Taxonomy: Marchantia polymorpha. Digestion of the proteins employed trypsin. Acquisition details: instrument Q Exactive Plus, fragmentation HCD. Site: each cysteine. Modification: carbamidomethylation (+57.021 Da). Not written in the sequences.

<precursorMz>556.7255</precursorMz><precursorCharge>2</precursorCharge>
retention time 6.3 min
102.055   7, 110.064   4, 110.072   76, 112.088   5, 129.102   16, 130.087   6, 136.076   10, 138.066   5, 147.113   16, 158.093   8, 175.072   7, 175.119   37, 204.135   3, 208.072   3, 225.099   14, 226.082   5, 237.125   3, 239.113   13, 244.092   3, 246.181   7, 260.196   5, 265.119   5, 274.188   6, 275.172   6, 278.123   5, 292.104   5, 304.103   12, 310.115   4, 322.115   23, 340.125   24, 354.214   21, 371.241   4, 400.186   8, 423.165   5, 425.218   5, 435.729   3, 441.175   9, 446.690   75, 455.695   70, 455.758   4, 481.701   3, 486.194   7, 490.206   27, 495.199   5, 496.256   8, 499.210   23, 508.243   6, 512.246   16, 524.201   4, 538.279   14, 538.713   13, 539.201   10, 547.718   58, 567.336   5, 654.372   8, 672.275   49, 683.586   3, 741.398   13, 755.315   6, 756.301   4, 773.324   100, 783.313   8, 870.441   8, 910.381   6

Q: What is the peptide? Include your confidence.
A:
1. DSHTCSSYR (very high)

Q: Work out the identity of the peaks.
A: [(175.12, "y1"), (425.22, "y3"), (512.25, "y4"), (672.28, "y5"), (773.32, "y6"), (910.38, "y7"), (455.70, "y7 2+"), (499.21, "y8 2+"), (340.13, "b3"), (441.18, "b4"), (158.09, "y1-NH3"), (755.32, "y6-H2O"), (756.30, "y6-NH3"), (446.69, "y7-H2O 2+"), (490.21, "y8-H2O 2+"), (322.12, "b3-H2O"), (423.17, "b4-H2O"), (175.07, "a2"), (547.72, "p-H2O 2+"), (225.10, "int. SH"), (239.11, "int. HT"), (110.07, "imm. H"), (112.09, "imm. R-NH3"), (136.08, "imm. Y")]

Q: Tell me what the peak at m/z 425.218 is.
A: Peak m/z 425.218 -> y3: the last 3 residues (SYR), charge 1+.

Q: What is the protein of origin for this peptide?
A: Uncharacterized protein (MARPO_0031s0090, A0A2R6X7N6), residues 194 to 202.

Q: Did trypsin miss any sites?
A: None were missed.

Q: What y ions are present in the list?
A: y1, y3, y4, y5, y6, y7 and y8.